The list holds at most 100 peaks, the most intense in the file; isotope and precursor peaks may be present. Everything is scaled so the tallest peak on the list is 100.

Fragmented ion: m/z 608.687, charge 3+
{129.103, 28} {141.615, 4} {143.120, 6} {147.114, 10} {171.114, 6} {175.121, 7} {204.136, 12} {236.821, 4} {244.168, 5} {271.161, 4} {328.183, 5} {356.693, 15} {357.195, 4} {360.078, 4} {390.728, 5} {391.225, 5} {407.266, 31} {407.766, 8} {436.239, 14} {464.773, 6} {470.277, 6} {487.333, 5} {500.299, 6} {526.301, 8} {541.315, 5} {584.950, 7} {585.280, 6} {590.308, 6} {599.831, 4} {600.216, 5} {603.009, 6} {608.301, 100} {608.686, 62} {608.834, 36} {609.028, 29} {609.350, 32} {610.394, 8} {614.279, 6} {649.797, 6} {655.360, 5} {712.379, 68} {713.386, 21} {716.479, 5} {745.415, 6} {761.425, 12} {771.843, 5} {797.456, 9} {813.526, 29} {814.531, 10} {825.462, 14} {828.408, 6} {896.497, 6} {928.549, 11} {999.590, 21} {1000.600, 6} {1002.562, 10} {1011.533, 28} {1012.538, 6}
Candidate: RLAEANGIADPTKIAVGK
Confidence in the match: 99%
Modified residues: none; Chemical formula: C79H138N24O25; Share of listed intensity explained: 60%; Cleavages seen: 12 of 17; Protein match: LysM domain-containing protein (C3Y92_01090, A0A4P6HG40); Protein positions: 218-235; Order not shown by the fragments: R1-E4, T12-K13, I14-A15
Fragment assignments: 129.103 = y(1)-H2O, 143.120 = GI-CO internal, 147.114 = y(1), 171.114 = GI internal, 204.136 = y(2), 244.168 = y(5)++, 271.161 = b(5)++, 328.183 = b(6)++, 356.693 = b(7)++, 357.195 = b(7)++ M+1, 407.266 = y(8)++, 407.766 = y(8)++ M+1, 464.773 = y(9)++, 470.277 = b(4), 487.333 = y(5), 500.299 = y(10)++, 541.315 = b(5), 603.009 = parent-NH3+++, 608.686 = parent+++, 610.394 = PTKIAV internal, 655.360 = b(6), 712.379 = b(7), 713.386 = b(7) M+1, 716.479 = y(7), 761.425 = b(15)++, 813.526 = y(8), 814.531 = y(8) M+1, 825.462 = b(8), 896.497 = b(9), 928.549 = y(9), 999.590 = y(10), 1000.600 = y(10) M+1, 1011.533 = b(10), 1012.538 = b(10) M+1

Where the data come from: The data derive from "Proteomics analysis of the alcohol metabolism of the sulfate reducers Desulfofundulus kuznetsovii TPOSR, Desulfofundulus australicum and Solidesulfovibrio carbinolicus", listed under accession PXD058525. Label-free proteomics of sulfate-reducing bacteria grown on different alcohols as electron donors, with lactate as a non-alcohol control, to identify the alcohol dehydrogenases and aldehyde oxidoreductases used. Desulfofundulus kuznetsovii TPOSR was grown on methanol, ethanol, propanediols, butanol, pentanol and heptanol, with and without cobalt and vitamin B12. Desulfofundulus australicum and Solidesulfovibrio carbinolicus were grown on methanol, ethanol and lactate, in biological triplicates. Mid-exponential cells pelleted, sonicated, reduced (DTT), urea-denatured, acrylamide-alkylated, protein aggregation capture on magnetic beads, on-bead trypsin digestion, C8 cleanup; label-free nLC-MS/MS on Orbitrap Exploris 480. Sample conditions: material: cells; genotype: wild type; treatment: electron donor: ethanol; dose: 20 mM; medium: sulfate basal medium with cobalt and vitamin B12; time: mid-exponential phase. Peptides were produced with trypsin as the protease. Instrument = Orbitrap Exploris 480; fragmentation = HCD.